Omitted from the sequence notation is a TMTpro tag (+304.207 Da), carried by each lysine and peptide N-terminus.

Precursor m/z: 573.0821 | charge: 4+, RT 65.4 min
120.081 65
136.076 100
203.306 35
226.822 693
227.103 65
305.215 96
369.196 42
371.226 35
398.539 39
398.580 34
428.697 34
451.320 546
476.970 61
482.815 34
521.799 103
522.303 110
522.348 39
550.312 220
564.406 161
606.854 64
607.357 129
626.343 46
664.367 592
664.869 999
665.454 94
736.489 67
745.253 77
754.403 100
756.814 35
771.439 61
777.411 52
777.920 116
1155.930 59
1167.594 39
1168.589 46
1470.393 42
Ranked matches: {"RAPQGIDGIDPEATLK": "high"}
Modified residues: only the fixed ones
Precursor error: +0.3 ppm
Explained intensity: 41%
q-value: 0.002
From protein: RNA methyltransferase, TrmH family, group 1 (Bd3538, Q6MHK3)
Observed mass: 2288.299 Da
Order not shown by the fragments: R1-D7, P11-E12
Interpreted peaks: 305.215 [intact tag], 451.320 [y(1)], 521.799 [b(7)++], 522.303 [b(7)++ iso1], 550.312 [b(8)++], 564.406 [y(2)], 606.854 [b(9)++], 664.367 [b(10)++], 665.454 [y(3)], 736.489 [y(4)], 777.411 [b(12)++]

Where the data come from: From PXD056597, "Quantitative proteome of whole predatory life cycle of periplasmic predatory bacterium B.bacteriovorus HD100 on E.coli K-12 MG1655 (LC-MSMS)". In terms of species, the sample is from Bdellovibrio bacteriovorus HD100. Recorded for this sample: strain: HD100 and K-12 MG1655; material: cell pellet; genotype: wild type; medium: Ca/HEPES buffer. The protease here was trypsin. Data acquired on Orbitrap Fusion Lumos.